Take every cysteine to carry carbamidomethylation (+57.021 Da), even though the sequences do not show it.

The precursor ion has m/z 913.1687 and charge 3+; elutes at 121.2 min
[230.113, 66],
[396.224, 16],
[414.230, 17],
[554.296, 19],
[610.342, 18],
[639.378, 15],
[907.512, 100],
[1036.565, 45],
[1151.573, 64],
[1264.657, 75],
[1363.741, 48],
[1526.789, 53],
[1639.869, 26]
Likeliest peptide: LATQIGSGLTGVLYVLDEPSIGLHQR (confidence 90%)
Modifications: none | Theoretical neutral mass: 2736.4810 Da | Precursor mass error: +1.2 ppm | Matched intensity: 94% | Bond coverage: 9 of 25 | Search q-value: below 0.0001 | Order not shown by the fragments: L1-Q4, I5-V12, P19-I21, G22-R26
Identified fragments:
[230.113, 66] <internal-TQ>,
[396.224, 16] <b4-H2O+>,
[414.230, 17] <b4+>,
[554.296, 19] <none>,
[610.342, 18] <y5+>,
[639.378, 15] <none>,
[907.512, 100] <y8+>,
[1036.565, 45] <y9+>,
[1151.573, 64] <y10+>,
[1264.657, 75] <y11+>,
[1363.741, 48] <y12+>,
[1526.789, 53] <y13+>,
[1639.869, 26] <y14+>

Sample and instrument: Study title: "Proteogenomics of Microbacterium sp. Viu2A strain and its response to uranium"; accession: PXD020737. The sample analysed here came from Microbacterium sp. The sample: strain: Viu2A. Cleaved with trypsin. MS/MS acquired on Q Exactive HF.